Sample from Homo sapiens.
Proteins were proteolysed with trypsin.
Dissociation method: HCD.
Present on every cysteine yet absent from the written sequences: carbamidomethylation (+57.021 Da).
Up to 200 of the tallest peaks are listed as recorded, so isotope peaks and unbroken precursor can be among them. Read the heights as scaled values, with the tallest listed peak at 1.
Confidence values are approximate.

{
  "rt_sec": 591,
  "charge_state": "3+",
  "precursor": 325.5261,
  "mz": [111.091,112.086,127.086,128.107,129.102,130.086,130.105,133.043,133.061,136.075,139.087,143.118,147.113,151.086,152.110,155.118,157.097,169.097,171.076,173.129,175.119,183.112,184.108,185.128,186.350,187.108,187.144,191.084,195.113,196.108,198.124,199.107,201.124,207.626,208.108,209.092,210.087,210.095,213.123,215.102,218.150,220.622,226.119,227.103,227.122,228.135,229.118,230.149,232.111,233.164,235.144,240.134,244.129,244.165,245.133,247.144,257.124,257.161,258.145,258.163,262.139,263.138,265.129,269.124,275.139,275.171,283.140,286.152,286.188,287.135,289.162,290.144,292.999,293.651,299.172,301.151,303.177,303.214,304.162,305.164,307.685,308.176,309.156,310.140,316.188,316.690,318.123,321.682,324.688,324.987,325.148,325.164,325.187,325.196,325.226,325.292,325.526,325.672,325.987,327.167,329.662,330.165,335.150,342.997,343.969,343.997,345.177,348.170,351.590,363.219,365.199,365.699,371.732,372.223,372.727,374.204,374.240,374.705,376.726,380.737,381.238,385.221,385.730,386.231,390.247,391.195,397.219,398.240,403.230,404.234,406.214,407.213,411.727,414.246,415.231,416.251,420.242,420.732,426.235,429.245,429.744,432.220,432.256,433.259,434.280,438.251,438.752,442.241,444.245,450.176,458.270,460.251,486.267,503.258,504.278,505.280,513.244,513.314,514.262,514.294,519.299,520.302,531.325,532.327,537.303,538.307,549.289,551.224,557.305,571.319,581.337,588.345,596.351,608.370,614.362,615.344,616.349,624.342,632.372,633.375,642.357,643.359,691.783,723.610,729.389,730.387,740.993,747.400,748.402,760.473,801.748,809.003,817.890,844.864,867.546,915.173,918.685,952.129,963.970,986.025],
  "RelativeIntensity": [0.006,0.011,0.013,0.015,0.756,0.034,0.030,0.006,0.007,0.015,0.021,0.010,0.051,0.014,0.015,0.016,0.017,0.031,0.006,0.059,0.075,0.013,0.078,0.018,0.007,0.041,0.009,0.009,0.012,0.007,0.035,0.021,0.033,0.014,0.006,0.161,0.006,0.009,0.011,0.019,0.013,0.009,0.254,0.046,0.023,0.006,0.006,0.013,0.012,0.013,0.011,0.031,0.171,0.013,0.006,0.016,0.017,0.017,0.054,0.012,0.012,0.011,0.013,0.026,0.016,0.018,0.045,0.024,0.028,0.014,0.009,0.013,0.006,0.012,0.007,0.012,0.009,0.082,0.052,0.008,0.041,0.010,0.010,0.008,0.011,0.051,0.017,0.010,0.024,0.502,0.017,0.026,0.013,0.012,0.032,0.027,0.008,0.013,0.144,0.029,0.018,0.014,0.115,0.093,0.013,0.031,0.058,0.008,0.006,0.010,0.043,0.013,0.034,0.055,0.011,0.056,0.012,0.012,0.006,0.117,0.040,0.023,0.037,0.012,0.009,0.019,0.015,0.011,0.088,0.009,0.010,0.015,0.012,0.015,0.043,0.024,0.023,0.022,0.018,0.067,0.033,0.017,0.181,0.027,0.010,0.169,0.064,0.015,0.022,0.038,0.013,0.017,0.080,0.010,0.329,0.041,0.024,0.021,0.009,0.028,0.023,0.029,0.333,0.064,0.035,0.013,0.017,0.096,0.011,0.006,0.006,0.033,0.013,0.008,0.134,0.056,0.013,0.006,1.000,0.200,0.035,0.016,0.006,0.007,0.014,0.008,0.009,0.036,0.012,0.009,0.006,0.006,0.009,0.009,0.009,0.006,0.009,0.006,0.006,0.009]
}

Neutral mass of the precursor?
Evaluating 3 × (m/z − 1.00728) gives 973.556 Da.

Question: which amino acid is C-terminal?
Lysine, written K.

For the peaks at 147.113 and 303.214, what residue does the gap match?
The match is arginine (R): gap 156.101, residue mass 156.101.

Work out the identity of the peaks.
632.372 is y(5); 129.102 is y(1)-H2O; 531.325 is y(4); 633.375 is y(5) 13C; 432.256 is y(3); 244.129 is int(DK); 438.251 is y(7) 2+; 614.362 is y(5)-H2O; 380.737 is y(6) 2+; 303.214 is y(2); 486.267 is int(TVER); 429.245 is y(7)-H2O 2+; 532.327 is y(4) 13C; 438.752 is y(7) 2+ 13C; 173.129 is int(TV-CO); 345.177 is int(DKT); 615.344 is y(5)-NH3; 372.223 is y(6)-NH3 2+; 147.113 is y(1); 316.690 is y(5) 2+; 415.231 is y(3)-NH3; 187.108 is a(2); 307.685 is y(5)-H2O 2+; 381.238 is y(6) 2+ 13C; 371.732 is y(6)-H2O 2+; 130.086 is y(1)-NH3; 429.744 is y(7)-H2O 2+ 13C; 201.124 is int(TV); 130.105 is y(1)-H2O 13C; 327.167 is int(DKT-H2O); 286.188 is y(2)-NH3; 514.294 is y(4)-NH3; 433.259 is y(3) 13C; 416.251 is a(4); 286.152 is int(ER); 385.221 is int(VER); 444.245 is b(4); 513.314 is y(4)-H2O; 215.102 is b(2); 426.235 is b(4)-H2O; 257.161 is y(4)-H2O 2+; 152.110 is y(2) 2+; 414.246 is y(3)-H2O; 330.165 is int(TVE); 207.626 is y(3)-H2O 2+; 183.112 is int(TV-H2O); 230.149 is int(KT); 616.349 is y(5)-NH3 13C; 372.727 is y(6)-NH3 2+ 13C; 112.086 is immonium R-NH3; 308.176 is y(5)-NH3 2+; 760.473 is y(6); 325.526 is p 3+; 229.118 is int(VE); 245.133 is int(DK) 13C

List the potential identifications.
VDKTVERK
Reliability: 99%
Close rivals: none in contention

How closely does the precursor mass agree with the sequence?
The calculated m/z is 325.5258, so the error is +0.8 ppm.

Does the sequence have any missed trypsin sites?
The number of missed sites is 2: after K3 and R7.

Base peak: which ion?
m/z 632.372 is y(5): the last 5 residues (TVERK), charge 1+.